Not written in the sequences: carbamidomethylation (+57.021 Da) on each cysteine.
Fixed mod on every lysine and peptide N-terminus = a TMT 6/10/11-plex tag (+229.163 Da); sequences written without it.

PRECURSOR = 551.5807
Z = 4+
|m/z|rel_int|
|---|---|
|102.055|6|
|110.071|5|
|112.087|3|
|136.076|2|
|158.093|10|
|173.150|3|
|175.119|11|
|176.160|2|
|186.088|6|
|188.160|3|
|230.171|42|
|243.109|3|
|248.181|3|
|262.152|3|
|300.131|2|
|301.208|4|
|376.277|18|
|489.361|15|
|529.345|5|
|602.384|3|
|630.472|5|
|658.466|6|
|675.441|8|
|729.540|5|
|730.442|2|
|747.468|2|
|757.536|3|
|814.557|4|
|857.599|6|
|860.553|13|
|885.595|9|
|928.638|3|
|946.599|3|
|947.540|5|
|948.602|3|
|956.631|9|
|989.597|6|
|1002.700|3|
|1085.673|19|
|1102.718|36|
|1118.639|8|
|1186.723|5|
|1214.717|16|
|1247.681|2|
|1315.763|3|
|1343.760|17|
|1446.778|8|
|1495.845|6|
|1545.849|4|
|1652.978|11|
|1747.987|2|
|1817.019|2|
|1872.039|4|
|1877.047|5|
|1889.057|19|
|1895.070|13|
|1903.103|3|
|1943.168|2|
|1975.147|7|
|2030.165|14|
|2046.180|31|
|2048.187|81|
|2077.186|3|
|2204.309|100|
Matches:
1. AKVGAAEEELQKSR - very strong, 99%
Mods: only the fixed ones | Monoisotopic mass: 2202.2941 Da | Share of listed intensity explained: 36% | Source protein: Ribosome-binding protein 1 (RRBP1, Q9P2E9) | Position in protein: 1158-1171 | Organism: Homo sapiens | Precursor neutral mass: 2202.294 Da | Order taken from the database: Q11-K12
Peak identities:
  102.055 immonium E
  112.087 immonium R-NH3
  158.093 y1-NH3
  175.119 y1
  230.171 whole tag
  262.152 y2
  301.208 b1
  602.384 y3-NH3
  630.472 a2
  658.466 b2
  729.540 a3
  730.442 y4-NH3
  747.468 y4
  757.536 b3
  814.557 b4
  857.599 a5
  860.553 y5
  885.595 b5
  928.638 a6
  956.631 b6
  989.597 y6
  1085.673 b7
  1118.639 y7
  1186.723 a8
  1214.717 b8
  1247.681 y8
  1315.763 a9
  1343.760 b9
  1446.778 y11
  1545.849 y12
  1903.103 y13

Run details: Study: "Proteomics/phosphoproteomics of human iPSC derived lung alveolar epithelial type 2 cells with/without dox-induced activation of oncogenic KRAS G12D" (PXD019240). The biological material was derived from Homo sapiens. Recorded for this sample: strain: iPSC line with NKX2-1 GFP and SFTPC tdTomato reporters; material: iPSC-derived alveolar epithelial type 2 cells; genotype: doxycycline-inducible KRAS G12D in AAVS1; extract: whole proteome; tmt mix: doxycycline vs vehicle. The sample was digested using trypsin. Which instrument? Q Exactive HF-X. Fragment m/z values are singly charged equivalents where a charge could be assigned, and as recorded otherwise.